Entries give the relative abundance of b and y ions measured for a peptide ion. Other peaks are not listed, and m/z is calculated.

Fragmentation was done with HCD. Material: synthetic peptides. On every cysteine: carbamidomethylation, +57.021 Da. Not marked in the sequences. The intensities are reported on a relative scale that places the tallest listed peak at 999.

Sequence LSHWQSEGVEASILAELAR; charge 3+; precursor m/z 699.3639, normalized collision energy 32
672.404; 999 = y6
559.320; 829 = y5
872.520; 390 = y8
488.283; 330 = y4
1024.485; 280 = b9
785.488; 240 = y7
925.416; 240 = b8
943.557; 220 = y9
175.119; 160 = y1
1072.600; 160 = y10
359.240; 150 = y3
577.267; 140 = b10^2+
652.320; 130 = b5
1153.527; 110 = b10
201.123; 100 = b2
463.212; 80 = b8^2+
512.746; 80 = b9^2+
868.395; 80 = b7
246.156; 70 = y2
524.262; 70 = b4
612.786; 70 = b11^2+
338.182; 60 = b3
739.352; 60 = b6

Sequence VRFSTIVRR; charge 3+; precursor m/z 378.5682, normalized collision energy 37
175.119; 999 = y1
439.764; 390 = y7^2+
591.325; 260 = b5
256.177; 240 = b2
490.277; 190 = b4
366.230; 150 = y6^2+
430.288; 110 = y3
704.409; 100 = b6
403.245; 90 = b3
215.648; 50 = y3^2+
322.714; 50 = y5^2+
331.220; 50 = y2
480.293; 40 = b8^2+
731.452; 30 = y6
166.114; 20 = y2^2+
644.420; 20 = y5
803.477; 20 = b7

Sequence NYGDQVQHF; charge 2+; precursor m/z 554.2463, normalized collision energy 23
830.379; 999 = y7
278.114; 500 = b2
497.225; 310 = y8^2+
303.145; 120 = y2
530.272; 110 = y4
431.204; 100 = y3
773.358; 100 = y6
658.331; 70 = y5
335.135; 50 = b3
450.162; 50 = b4
471.707; 40 = b8^2+
578.221; 30 = b5
677.289; 30 = b6
993.442; 20 = y8
166.086; 10 = y1
805.348; 10 = b7

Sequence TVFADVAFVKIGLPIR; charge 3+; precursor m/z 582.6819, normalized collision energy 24
773.461; 999 = y14^2+
201.123; 150 = b2
699.927; 120 = y13^2+
664.408; 70 = y12^2+
606.895; 30 = y11^2+
555.361; 20 = y5
557.361; 20 = y10^2+
668.445; 20 = y6
796.540; 20 = y7
348.192; 10 = b3
385.256; 10 = y3
521.842; 10 = y9^2+
822.995; 10 = y15^2+

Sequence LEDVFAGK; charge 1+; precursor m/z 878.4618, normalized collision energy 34
358.161; 999 = b3
422.240; 719 = y4
275.171; 559 = y3
204.134; 300 = y2
457.229; 270 = b4
243.134; 230 = b2
521.308; 200 = y5
636.335; 160 = y6
604.298; 110 = b5
147.113; 90 = y1
675.335; 40 = b6
765.378; 40 = y7
732.356; 10 = b7

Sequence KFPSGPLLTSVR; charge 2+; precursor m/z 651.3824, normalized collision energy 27
1026.594; 999 = y10
513.801; 929 = y10^2+
587.335; 400 = y11^2+
276.171; 270 = b2
929.541; 150 = y9
842.509; 120 = y8
1173.663; 110 = y11
785.488; 80 = y7
462.267; 50 = y4
175.119; 30 = y1
575.351; 30 = y5
421.758; 20 = y8^2+
361.219; 10 = y3
393.248; 10 = y7^2+
517.277; 10 = b5

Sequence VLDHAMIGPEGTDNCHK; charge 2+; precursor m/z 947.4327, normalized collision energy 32
1114.458; 999 = y10
536.283; 780 = b5
667.323; 718 = b6
1227.542; 468 = y11
780.407; 406 = b7
1358.583; 312 = y12
1057.437; 281 = y9
465.246; 219 = b4
783.843; 219 = y14^2+
558.245; 187 = y4
831.341; 187 = y7
837.429; 187 = b8
284.172; 125 = y2
147.113; 94 = y1
874.380; 94 = b16^2+
444.202; 62 = y3
841.357; 62 = y15^2+
897.898; 62 = y16^2+
1450.663; 62 = b14

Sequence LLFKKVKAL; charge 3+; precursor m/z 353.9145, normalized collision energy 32
558.397; 999 = y5
417.284; 719 = y7^2+
686.492; 719 = y6
331.234; 629 = y3
132.102; 500 = y1
430.302; 320 = y4
343.750; 310 = y6^2+
473.826; 270 = y8^2+
833.561; 250 = y7
203.139; 170 = y2
227.175; 150 = b2

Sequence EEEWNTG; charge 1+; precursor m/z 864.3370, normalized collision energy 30
388.135; 999 = b3
259.092; 500 = b2
574.214; 180 = b4
688.257; 130 = b5
291.130; 120 = y3
177.087; 90 = y2
477.209; 50 = y4

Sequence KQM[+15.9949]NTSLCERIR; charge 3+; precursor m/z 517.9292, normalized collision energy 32
712.343; 999 = y11^2+
648.313; 749 = y10^2+
517.774; 468 = y8^2+
574.796; 468 = y9^2+
175.119; 219 = y1
467.250; 187 = y7^2+
222.656; 94 = y3^2+
257.161; 62 = b2
288.203; 62 = y2
423.734; 62 = y6^2+
632.792; 62 = b10^2+
706.319; 62 = b6

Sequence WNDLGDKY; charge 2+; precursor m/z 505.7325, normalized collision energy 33
182.081; 999 = y1
482.225; 919 = y4
824.378; 872 = y7
310.176; 729 = y2
710.336; 682 = y6
595.309; 634 = y5
425.203; 238 = y3
416.156; 190 = b3
301.130; 79 = b2
701.289; 32 = b6

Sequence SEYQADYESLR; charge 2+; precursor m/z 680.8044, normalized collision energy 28
853.405; 999 = y7
782.368; 420 = y6
981.464; 420 = y8
217.082; 380 = b2
1144.527; 310 = y9
667.341; 240 = y5
572.767; 190 = y9^2+
380.145; 130 = b3
375.235; 110 = y3
504.278; 110 = y4
508.204; 50 = b4
175.119; 40 = y1
491.235; 40 = y8^2+
579.241; 40 = b5
288.203; 30 = y2
694.268; 20 = b6